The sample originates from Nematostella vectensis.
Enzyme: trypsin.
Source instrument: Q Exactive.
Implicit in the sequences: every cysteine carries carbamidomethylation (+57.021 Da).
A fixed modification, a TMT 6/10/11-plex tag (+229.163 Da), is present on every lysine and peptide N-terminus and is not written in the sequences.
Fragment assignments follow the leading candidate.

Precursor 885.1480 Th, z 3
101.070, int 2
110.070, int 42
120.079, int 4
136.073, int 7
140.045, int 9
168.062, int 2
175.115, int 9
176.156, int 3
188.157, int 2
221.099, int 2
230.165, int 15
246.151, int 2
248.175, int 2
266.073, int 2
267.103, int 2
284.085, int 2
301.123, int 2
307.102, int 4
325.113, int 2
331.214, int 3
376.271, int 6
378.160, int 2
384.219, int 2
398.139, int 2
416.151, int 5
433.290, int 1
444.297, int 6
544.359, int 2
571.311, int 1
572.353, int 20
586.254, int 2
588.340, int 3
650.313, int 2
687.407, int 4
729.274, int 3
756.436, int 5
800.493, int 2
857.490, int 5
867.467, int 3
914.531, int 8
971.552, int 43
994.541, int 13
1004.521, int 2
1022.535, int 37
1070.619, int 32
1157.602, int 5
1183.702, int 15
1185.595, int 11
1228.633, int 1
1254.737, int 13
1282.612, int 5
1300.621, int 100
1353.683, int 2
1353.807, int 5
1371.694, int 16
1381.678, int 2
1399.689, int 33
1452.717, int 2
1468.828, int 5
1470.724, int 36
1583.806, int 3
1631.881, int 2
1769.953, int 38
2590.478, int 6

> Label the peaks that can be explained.
y1 +R 175.115
y2 +A 246.151
y6 588.340
y7 +V 687.407
y8 +I 800.493
y10 +GG 914.531
y11 +G 971.552
y12 +V 1070.619
y13 +I 1183.702
y14 +A 1254.737
y15 +V 1353.807
y16 +D 1468.828
y17 +Y 1631.881
b1 +T 331.214
b2 +L 444.297
b3 +Q 572.353
b5 +PS 756.436
b7 +EH 1022.535
b8 +Y 1185.595
b9 +D 1300.621
b10 +V 1399.689
b11 +A 1470.724
b12 +I 1583.806
y6-NH3 571.311
b6-H2O 867.467
b7-H2O 1004.521
b9-H2O 1282.612
b10-H2O 1381.678
b11-H2O 1452.717
a3 544.359
a7 994.541
a8 1157.602
a10 1371.694
EH internal 267.103
HY internal 301.123
YDV internal 378.160
HYD internal 416.151
PSEHYD internal 729.274
imm. Q 101.070
imm. H 110.070
imm. Y 136.073
tag ion 230.165

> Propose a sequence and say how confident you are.
1. TLQPSEHYDVAIVGGGIVGLATAR [secure, 99%]

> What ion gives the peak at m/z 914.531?
The m/z 914.531 peak is y10, meaning the last 10 residues (GGIVGLATAR), charge 1+.

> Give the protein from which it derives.
L-2-hydroxyglutarate dehydrogenase, mitochondrial (v1g172254, A7SMW7), residues 33 to 56.

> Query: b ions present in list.
b1, b2, b3, b5, b7, b8, b9, b10, b11 and b12.